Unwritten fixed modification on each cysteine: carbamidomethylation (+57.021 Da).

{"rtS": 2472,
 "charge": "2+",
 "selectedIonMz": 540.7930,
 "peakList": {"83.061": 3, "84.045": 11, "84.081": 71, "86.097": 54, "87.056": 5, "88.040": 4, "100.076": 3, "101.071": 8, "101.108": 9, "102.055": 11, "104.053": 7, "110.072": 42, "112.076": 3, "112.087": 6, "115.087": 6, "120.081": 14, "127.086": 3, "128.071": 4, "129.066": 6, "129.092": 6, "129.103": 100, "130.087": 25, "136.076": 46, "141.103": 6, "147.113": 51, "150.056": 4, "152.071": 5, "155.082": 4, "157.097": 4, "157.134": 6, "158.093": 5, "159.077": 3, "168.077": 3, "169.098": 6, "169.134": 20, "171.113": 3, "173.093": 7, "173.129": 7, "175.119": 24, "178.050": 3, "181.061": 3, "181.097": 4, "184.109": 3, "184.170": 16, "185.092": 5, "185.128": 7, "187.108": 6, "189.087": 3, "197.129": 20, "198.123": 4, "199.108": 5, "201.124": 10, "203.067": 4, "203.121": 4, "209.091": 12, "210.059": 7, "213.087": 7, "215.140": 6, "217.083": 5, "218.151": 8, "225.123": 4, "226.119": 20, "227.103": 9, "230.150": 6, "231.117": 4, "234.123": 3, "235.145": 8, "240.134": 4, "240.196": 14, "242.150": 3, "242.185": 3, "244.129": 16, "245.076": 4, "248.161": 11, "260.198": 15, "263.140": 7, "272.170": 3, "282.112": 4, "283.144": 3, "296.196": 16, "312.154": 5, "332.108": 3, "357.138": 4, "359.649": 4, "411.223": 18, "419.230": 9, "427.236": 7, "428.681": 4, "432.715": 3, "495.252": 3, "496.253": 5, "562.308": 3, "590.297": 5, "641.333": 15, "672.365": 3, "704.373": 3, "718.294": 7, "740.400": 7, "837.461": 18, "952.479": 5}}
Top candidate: KDPVVMYTK
Match confidence: firm
Elemental formula: C49H81N11O14S | Calculated monoisotopic mass: 1079.5685 Da | Precursor mass error: +2.7 ppm | Backbone bonds with an ion: 7 of 8 | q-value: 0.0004 | Protein match: Glutaredoxin domain-containing protein (glrx-21, Q9N4P2) | Organism: Caenorhabditis elegans | Stretches of unproven order: V5-M6
Fragment assignments:
* 84.081 = K-NH3 immonium
* 88.040 = D immonium
* 101.108 = a1
* 104.053 = M immonium
* 129.103 = y1-H2O
* 130.087 = y1-NH3
* 136.076 = Y immonium
* 147.113 = y1
* 226.119 = b2-H2O
* 227.103 = b2-NH3
* 230.150 = y2-H2O
* 244.129 = b2
* 248.161 = y2
* 296.196 = internal PVV
* 312.154 = internal DPV
* 411.223 = y3
* 419.230 = y7^2+
* 427.236 = internal PVVM
* 590.297 = internal PVVMY
* 641.333 = y5
* 740.400 = y6
* 837.461 = y7
* 952.479 = y8

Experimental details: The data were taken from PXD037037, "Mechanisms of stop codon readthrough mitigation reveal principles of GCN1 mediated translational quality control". Species in the dataset: Caenorhabditis elegans and Homo sapiens. Enzyme used for proteolysis: trypsin. MS instrument: Q Exactive HF | fragmentation: HCD.